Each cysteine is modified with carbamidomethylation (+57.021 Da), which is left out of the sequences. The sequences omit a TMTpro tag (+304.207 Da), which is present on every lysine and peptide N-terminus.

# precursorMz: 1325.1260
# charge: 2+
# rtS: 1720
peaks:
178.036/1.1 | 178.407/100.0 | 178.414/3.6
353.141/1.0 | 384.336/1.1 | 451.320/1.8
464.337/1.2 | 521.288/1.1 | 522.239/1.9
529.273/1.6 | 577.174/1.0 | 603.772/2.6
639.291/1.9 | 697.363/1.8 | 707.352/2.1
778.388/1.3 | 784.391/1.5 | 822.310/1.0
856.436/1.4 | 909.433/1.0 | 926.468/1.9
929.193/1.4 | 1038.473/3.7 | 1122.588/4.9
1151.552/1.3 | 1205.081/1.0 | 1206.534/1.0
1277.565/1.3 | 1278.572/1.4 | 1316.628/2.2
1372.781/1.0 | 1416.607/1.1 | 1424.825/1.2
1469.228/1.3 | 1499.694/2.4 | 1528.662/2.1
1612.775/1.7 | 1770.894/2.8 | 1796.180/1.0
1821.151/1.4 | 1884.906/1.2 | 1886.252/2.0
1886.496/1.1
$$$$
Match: SEGEAMEICSEPVAASPAPAGER
How sure: 0.90
PTMs: only the fixed ones
Calculated monoisotopic mass: 2648.2383 Da
Precursor error: -0.3 ppm
Organism: Homo sapiens
Measured neutral mass: 2648.237 Da
What each peak is: 521.29 -> b2, 529.27 -> y5, 697.36 -> y7, 707.35 -> b4, 778.39 -> b5, 784.39 -> y8, 909.43 -> b6, 926.47 -> y10, 1038.47 -> b7, 1122.59 -> y12, 1151.55 -> b8

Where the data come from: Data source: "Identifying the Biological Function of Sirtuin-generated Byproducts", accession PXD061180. The sample was sourced from Homo sapiens. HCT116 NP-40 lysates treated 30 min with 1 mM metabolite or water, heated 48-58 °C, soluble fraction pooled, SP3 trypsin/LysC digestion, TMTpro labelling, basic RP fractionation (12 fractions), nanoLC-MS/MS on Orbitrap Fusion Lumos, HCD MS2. Peptides were generated by digestion with trypsin. Instrument: Orbitrap Fusion Lumos, HCD.